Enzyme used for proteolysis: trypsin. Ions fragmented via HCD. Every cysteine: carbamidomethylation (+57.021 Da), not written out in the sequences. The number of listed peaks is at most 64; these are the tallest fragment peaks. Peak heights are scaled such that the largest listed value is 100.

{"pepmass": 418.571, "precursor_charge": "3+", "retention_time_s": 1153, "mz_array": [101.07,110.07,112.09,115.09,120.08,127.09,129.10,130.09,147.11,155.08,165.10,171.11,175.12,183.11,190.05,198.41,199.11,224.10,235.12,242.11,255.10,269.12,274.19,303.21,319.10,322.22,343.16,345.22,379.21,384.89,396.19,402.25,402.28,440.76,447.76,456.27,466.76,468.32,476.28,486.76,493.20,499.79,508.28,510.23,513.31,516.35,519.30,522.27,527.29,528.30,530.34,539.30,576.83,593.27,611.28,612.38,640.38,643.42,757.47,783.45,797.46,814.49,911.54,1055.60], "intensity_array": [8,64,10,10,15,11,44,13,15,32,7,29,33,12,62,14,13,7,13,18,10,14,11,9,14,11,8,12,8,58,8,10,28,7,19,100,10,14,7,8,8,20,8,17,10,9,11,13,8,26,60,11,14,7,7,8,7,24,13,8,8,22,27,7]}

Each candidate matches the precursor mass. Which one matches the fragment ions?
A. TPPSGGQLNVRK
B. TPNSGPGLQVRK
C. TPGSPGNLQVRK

Option C: TPGSPGNLQVRK.

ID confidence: 99%
Marked peaks: 101.07 immonium Q; 112.09 immonium R-NH3; 127.09 internal-PG-CO; 129.10 y1-H2O; 130.09 y1-NH3; 147.11 y1; 155.08 internal-PG; 171.11 a2; 199.11 b2; 224.10 internal-PGS-H2O; 242.11 internal-PGS; 269.12 internal-PGN; 303.21 y2; 322.22 y5^2+; 343.16 b4; 384.89 y11^3+; 396.19 internal-PGSPG; 402.28 y3; 447.76 y8-NH3^2+; 456.27 y8^2+; 499.79 y9^2+; 510.23 internal-PGSPGN; 513.31 y4-NH3; 519.30 y10-H2O^2+; 528.30 y10^2+; 530.34 y4; 576.83 y11^2+; 593.27 b7-H2O; 611.28 b7; 643.42 y5; 757.47 y6; 797.46 y7-NH3; 814.49 y7; 911.54 y8; 1055.60 y10